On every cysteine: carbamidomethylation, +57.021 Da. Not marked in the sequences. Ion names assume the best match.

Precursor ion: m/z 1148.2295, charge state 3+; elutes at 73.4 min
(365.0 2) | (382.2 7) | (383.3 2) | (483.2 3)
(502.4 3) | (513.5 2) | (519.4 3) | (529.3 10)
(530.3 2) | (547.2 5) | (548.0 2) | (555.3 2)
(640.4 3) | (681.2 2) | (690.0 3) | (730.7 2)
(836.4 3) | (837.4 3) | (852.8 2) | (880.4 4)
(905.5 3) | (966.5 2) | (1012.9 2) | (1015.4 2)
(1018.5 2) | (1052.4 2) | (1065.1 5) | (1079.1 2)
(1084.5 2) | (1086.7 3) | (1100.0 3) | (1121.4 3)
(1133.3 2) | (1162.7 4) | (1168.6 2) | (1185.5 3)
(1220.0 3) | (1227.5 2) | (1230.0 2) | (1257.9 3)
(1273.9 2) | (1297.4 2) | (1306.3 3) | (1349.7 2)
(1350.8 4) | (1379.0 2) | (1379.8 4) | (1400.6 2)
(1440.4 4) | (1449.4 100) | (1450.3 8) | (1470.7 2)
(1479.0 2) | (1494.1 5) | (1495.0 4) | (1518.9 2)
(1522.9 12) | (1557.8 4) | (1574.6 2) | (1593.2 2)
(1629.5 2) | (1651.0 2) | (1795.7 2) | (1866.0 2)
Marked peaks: 836.4 (y7), 1052.4 (y9 +TD), 690.0 (y13²⁺), 1162.7 (y22²⁺), 1306.3 (y25²⁺ +SSL), 1557.8 (y30²⁺), 1593.2 (y31²⁺ +A), 547.2 (b6), 382.2 (b5-H2O), 529.3 (b6-H2O), 383.3 (b5-H2O iso1), 530.3 (b6-H2O iso1), 548.0 (b6 iso1)
Sequences that fit:
  SVAAAM(+15.99)PTSSSLSTTLLSDLDGAVVTDGRDFADR (90%)
PTMs: oxidation on M6 | Molecular formula: C143H236N40O56S | Bond coverage: 8 of 33 | Precursor neutral mass: 3441.667 Da | Order not fixed by the main ion series: S1-A3, A5-M6, P7-S9, S10-L12, S13-D21, G22-V25, T26-D27, G28-R34

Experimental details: Derived from Cutibacterium granulosum DSM 20700. For digestion, trypsin was used. Spectra were acquired by CID fragmentation; the instrument was Orbitrap Fusion Lumos. Fragment masses are of low resolution, good to about 0.5 m/z.